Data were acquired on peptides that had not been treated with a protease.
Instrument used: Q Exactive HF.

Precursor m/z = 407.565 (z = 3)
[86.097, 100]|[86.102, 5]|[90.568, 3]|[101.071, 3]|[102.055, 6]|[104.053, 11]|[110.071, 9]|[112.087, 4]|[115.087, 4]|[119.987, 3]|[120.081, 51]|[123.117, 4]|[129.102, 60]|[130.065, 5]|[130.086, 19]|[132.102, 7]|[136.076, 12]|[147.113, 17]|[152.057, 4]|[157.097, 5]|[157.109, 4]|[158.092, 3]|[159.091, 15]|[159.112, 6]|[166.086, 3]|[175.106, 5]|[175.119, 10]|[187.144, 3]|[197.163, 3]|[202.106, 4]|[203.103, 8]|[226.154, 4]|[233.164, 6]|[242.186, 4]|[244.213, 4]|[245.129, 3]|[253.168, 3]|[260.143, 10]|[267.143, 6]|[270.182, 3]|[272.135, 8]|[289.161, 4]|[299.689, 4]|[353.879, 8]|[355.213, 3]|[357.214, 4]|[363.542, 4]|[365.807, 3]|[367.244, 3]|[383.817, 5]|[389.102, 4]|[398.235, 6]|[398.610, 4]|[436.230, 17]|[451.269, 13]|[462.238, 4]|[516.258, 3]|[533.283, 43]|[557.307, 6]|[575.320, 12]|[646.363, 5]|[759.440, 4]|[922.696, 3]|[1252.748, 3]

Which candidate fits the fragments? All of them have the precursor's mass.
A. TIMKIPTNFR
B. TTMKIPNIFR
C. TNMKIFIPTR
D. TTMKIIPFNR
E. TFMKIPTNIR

D, namely TTMKIIPFNR. Tally of matched b and y ions: 2 for A, 6 for B, 1 for C, 9 for D and 2 for E.

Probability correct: 99%
Assignments: y1 at 175.119; y2 at 289.161; y3 at 436.230; y4 at 533.283; y4^2 at 267.143; y5 at 646.363; b2 at 203.103; b4 at 462.238; b5 at 575.320; y1-H2O at 157.109; y1-NH3 at 158.092; y2-NH3 at 272.135; y4-NH3 at 516.258; b5-H2O at 557.307; a2 at 175.106; int(KI) at 242.186; int(PF) at 245.129; int(MK) at 260.143; imm. L/I at 86.097; imm. M at 104.053; imm. R-NH3 at 112.087; imm. F at 120.081